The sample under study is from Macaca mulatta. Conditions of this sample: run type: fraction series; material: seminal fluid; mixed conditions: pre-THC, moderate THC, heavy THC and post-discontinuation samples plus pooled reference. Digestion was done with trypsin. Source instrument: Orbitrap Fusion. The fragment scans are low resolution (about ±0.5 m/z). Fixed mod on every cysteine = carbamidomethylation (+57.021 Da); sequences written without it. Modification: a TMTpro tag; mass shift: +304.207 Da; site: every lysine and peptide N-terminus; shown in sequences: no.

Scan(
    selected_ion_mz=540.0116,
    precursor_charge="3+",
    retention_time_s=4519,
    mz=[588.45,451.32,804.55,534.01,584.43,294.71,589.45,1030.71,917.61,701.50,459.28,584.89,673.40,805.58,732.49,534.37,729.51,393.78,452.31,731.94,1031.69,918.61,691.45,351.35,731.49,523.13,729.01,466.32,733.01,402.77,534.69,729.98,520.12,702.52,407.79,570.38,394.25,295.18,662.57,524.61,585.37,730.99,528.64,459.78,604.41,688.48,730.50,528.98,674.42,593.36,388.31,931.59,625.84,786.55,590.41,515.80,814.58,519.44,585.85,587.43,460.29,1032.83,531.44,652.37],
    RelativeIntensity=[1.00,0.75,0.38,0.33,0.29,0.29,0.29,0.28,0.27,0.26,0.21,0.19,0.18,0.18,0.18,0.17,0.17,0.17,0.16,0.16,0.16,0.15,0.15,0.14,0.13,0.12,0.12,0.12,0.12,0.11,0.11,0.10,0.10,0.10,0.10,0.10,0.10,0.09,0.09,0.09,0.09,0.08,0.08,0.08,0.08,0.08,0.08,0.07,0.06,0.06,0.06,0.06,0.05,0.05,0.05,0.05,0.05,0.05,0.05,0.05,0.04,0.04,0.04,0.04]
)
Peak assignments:
y1 +K: 451.32
y2 +H: 588.45
y2^2+: 294.71
y3 +L: 701.50
y3^2+: 351.35
y4 +I: 814.58
y4^2+: 407.79
b3 +EVA: 604.41
b4 +S: 691.45
b5 +I: 804.55
b5^2+: 402.77
b6 +I: 917.61
b6^2+: 459.28
b7 +L: 1030.71
b7^2+: 515.80
y2-H2O: 570.38
b4-H2O: 673.40
b5-H2O: 786.55
b5-H2O^2+: 393.78
prec-H2O^3+: 534.01
y1 iso1: 452.31
y2 iso1: 589.45
b4-H2O iso1: 674.42
y3 iso1: 702.52
b5 iso1: 805.58
b6 iso1: 918.61
b7 iso1: 1031.69
Leading candidate: EVASIILHK 99%
Calculated monoisotopic mass: 1617.0111 Da
Mass error: +1.2 ppm
Share of listed intensity explained: 63%
Bonds covered: 6 of 8
Residues the ladder does not order: E1-A3